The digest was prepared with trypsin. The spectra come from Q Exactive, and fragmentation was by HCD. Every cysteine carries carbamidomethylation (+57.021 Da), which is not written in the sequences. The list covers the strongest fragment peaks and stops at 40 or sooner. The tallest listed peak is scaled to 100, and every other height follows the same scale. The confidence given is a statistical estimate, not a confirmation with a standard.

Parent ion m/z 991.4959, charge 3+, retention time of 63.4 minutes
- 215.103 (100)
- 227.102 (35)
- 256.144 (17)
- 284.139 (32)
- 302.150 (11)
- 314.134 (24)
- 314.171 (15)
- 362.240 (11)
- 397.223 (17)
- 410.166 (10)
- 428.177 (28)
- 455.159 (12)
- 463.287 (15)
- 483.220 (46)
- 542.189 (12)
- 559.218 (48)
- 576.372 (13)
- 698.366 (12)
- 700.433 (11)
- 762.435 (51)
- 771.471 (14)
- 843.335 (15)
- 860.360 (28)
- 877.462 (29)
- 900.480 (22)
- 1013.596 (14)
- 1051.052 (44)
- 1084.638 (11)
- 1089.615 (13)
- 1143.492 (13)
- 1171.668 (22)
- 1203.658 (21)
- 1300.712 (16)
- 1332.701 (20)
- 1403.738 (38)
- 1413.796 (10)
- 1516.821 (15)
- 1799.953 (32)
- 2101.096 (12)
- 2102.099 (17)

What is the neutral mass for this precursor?
With 1.00728 as the proton mass, (m/z − 1.00728) × 3 = 2971.466 Da.

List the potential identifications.
DVVPESNMPGFPWLAENVLDGELTSKK (confidence 99%)

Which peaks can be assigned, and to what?
362.240 → y3
463.287 → y4
576.372 → y5
762.435 → y7
877.462 → y8
1089.615 → y10
1203.658 → y11
1332.701 → y12
1403.738 → y13
1516.821 → y14
1799.953 → y16
900.480 → y16(2+)
2101.096 → y19
1051.052 → y19(2+)
215.103 → b2
314.171 → b3
227.102 → int(PE)
256.144 → int(PW-CO)
284.139 → int(PW)
302.150 → int(PGF)
314.134 → int(PES)
397.223 → int(PWL)
428.177 → int(PESN)
559.218 → int(PESNM)
698.366 → int(PGFPWL)
2102.099 → y19 isotope

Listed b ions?
b2 and b3.

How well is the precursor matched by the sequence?
The theoretical value, m/z 991.4952, yields a relative error of +0.7 ppm.

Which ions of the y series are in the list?
y3, y4, y5, y7, y8, y10, y11, y12, y13, y14, y16 and y19.

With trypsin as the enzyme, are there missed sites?
Uncut after K26; total 1.